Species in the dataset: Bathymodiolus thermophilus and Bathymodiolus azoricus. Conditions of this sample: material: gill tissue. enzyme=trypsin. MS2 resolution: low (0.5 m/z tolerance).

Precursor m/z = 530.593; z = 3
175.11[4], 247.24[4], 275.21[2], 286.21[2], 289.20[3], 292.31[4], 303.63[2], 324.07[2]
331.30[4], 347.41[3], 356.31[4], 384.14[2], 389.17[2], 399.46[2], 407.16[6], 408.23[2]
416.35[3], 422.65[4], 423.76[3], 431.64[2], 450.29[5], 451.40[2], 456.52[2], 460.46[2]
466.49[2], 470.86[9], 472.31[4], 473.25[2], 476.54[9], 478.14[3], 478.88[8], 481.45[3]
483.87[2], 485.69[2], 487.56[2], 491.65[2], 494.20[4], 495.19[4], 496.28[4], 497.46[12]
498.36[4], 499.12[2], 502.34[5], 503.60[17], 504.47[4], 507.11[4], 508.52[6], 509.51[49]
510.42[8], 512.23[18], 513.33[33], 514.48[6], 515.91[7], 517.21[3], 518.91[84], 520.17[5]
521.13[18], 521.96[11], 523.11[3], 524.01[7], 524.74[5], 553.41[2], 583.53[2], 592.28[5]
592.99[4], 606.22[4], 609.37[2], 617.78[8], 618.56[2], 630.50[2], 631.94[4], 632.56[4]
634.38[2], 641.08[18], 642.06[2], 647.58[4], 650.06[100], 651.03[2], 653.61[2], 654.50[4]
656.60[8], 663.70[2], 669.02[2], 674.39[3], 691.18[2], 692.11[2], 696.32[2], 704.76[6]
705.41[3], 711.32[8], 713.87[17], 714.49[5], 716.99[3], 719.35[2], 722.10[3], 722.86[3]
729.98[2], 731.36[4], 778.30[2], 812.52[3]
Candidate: YKDNLGSTGTMM[Oxidation]KK [0.55]; or YKDNLGSTGTM[Oxidation]MKK [0.45]
Too few site-determining ions to place the modification firmly.
Measured neutral mass: 1588.757 Da
Fragment assignments for the first candidate:
* 711.32 = y6
* 478.88 = y9(2+) +GST
* 650.06 = y12(2+) +DNL
* 407.16 = b3 +YKD
* 521.13 = b4 +N
* 634.38 = b5 +L
* 778.30 = b7 +GS
* 518.91 = b10(2+) +TGT
* 641.08 = y12-18(2+) or y12-17(2+)
* 408.23 = b3 iso1